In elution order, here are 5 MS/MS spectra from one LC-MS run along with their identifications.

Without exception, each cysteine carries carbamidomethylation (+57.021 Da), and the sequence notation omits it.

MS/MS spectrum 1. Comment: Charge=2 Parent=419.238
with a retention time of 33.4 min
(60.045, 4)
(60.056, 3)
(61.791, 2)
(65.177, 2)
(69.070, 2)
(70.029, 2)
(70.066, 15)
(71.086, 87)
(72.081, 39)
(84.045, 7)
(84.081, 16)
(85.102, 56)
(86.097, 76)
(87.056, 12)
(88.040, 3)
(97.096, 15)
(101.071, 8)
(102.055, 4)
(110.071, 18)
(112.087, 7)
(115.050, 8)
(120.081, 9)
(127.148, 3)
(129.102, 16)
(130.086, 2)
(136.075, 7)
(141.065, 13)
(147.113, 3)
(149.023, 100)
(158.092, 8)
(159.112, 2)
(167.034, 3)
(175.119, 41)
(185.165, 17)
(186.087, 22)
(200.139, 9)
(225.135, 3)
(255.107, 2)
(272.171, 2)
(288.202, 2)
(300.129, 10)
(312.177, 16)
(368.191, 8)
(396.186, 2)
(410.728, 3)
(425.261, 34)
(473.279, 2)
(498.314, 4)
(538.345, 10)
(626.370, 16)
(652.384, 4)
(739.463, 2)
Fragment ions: imm(L/I) = 86.097 | a2 = 87.056 | imm(H) = 110.071 | imm(R-NH3) = 112.087 | b2 = 115.050 | a3 = 158.092 | y1 = 175.119 | b3 = 186.087 | b4 = 300.129 | y2 = 312.177 | b5-NH3 = 396.186 | parent-NH3^2 = 410.728 | y3 = 425.261 | y4 = 538.345 | y5 = 652.384
ID: GGANILHR (prob. 99%)

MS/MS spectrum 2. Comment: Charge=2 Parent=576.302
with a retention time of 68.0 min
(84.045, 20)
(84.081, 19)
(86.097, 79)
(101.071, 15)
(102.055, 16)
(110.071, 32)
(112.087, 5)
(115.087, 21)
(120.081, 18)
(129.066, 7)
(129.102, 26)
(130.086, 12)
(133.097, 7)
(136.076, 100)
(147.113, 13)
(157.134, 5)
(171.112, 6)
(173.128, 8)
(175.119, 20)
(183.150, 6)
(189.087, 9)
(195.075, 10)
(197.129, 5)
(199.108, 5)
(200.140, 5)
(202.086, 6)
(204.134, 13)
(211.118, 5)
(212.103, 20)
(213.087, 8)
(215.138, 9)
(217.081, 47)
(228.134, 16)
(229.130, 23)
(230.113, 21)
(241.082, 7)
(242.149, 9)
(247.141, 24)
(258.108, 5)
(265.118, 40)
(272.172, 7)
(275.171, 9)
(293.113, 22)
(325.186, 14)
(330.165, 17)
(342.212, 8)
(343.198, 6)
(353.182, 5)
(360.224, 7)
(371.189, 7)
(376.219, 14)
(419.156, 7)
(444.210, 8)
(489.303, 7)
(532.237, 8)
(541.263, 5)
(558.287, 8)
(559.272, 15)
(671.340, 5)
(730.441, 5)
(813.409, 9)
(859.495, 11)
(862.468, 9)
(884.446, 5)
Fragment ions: imm(E-H2O) = 84.045 | imm(K-NH3) = 84.081 | imm(L/I) = 86.097 | imm(Q) = 101.071 | imm(E) = 102.055 | y1-H2O = 129.102 | y1-NH3 = 130.086 | imm(Y) = 136.076 | y1 = 147.113 | y2 = 204.134 | TAG-H2O internal = 212.103 | TAG internal = 230.113 | a2 = 265.118 | y3 = 275.171 | b2 = 293.113 | QIT-H2O internal = 325.186 | QIT internal = 343.198 | ELQ-H2O internal = 353.182 | ELQ internal = 371.189 | y4 = 376.219 | y5 = 489.303 | y7 = 730.441 | y8 = 859.495
ID: YEELQITAGK (prob. 85%)

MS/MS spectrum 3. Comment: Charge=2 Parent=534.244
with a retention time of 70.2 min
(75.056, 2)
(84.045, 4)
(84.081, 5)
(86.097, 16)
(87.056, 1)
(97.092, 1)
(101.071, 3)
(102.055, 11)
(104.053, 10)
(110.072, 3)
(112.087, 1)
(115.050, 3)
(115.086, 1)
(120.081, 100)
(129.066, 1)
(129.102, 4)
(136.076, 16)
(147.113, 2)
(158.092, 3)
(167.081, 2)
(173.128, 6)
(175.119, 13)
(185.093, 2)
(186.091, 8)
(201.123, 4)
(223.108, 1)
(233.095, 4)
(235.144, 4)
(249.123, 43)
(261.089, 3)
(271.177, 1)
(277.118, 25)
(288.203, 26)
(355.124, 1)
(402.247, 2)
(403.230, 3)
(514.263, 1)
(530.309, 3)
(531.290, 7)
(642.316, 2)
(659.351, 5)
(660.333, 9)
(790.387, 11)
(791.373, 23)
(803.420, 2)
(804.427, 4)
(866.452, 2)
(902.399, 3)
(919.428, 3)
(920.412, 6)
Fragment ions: imm(E-H2O) = 84.045 | imm(L/I) = 86.097 | imm(Q) = 101.071 | imm(E) = 102.055 | imm(M) = 104.053 | imm(R-NH3) = 112.087 | imm(F) = 120.081 | y1-NH3 = 158.092 | y1 = 175.119 | EM-CO internal = 233.095 | a2 = 249.123 | EM internal = 261.089 | y2-NH3 = 271.177 | b2 = 277.118 | y2 = 288.203 | y3 = 403.230 | y4-NH3 = 514.263 | y4 = 531.290 | y5-H2O = 642.316 | y5 = 660.333 | y6 = 791.373 | y7-H2O = 902.399 | y7 = 920.412
ID: FEMEQN(deam)LR (prob. 90%); FEMEQ(deam)NLR (prob. 5%)

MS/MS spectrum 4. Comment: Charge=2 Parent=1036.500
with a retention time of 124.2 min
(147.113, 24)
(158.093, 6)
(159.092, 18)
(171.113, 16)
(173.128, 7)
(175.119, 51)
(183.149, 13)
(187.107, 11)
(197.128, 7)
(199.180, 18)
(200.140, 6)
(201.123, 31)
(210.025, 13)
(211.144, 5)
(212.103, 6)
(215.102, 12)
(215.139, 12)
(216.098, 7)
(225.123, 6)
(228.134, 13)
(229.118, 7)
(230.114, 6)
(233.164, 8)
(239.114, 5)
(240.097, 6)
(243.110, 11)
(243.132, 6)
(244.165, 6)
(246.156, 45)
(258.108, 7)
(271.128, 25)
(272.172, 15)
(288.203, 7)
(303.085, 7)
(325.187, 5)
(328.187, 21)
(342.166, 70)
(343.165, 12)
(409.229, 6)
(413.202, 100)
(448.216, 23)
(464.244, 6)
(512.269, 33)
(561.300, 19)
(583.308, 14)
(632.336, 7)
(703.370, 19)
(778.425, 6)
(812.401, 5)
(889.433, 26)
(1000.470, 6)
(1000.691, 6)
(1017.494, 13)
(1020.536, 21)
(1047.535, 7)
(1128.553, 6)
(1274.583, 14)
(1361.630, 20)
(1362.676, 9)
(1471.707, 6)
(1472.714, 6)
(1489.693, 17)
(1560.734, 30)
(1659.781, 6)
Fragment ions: y1-NH3 = 158.093 | AV internal = 171.113 | LS-CO internal = 173.128 | y1 = 175.119 | LS internal = 201.123 | QS internal = 216.098 | EQ-CO internal = 230.114 | EQ-H2O internal = 240.097 | a2 = 243.132 | y2 = 246.156 | EQ internal = 258.108 | b2 = 271.128 | b3 = 342.166 | b4 = 413.202 | y4 = 448.216 | b5 = 512.269 | y5 = 561.300 | b6 = 583.308 | y6 = 632.336 | y7 = 703.370 | y9 = 889.433 | y10-NH3 = 1000.470 | y10 = 1017.494 | y12 = 1274.583 | y13 = 1361.630 | y14 = 1489.693 | y15 = 1560.734 | y16 = 1659.781
ID: (fo)-LEAAVAQSEQQGEAALSDAR (prob. 90%)

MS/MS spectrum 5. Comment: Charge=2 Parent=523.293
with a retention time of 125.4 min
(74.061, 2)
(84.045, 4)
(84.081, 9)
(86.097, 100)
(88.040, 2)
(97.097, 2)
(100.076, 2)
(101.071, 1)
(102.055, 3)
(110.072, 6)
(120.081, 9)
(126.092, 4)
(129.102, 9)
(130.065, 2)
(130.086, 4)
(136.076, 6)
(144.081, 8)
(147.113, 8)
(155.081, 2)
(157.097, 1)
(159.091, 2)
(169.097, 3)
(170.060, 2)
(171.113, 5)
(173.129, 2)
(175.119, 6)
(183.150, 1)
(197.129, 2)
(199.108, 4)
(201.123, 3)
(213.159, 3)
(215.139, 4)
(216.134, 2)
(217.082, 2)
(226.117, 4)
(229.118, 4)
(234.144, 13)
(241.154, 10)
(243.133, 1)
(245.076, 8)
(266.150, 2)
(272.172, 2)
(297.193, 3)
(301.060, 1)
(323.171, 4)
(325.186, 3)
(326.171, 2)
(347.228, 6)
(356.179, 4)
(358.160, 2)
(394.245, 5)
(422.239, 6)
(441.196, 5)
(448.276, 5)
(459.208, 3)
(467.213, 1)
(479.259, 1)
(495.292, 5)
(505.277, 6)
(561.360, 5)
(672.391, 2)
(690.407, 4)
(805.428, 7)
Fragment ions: imm(T) = 74.061 | imm(E-H2O) = 84.045 | imm(K-NH3) = 84.081 | imm(L/I) = 86.097 | imm(D) = 88.040 | a1 = 100.076 | imm(E) = 102.055 | y1-H2O = 129.102 | y1-NH3 = 130.086 | y1 = 147.113 | LS-CO internal = 173.129 | LT-H2O internal = 197.129 | LS internal = 201.123 | a2 = 213.159 | LT internal = 215.139 | y2-H2O = 216.134 | DE-CO internal = 217.082 | LD internal = 229.118 | y2 = 234.144 | b2 = 241.154 | EL internal = 243.133 | DE internal = 245.076 | y3 = 347.228 | b3 = 356.179 | LDE internal = 358.160 | y4 = 448.276 | DELT internal = 459.208 | b4-H2O = 467.213 | y5 = 561.360 | y6-H2O = 672.391 | y6 = 690.407 | y7 = 805.428
ID: (fo)-VLDELTLSK (prob. 85%)

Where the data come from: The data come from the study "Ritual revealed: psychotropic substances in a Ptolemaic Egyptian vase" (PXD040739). Conditions of this sample: material: archaeological vase residue (pulverized pottery); extract: SDS digest with trypsin (S-Trap). Cleavage enzyme: trypsin. Fragmentation by HCD; spectra measured on Q Exactive Plus.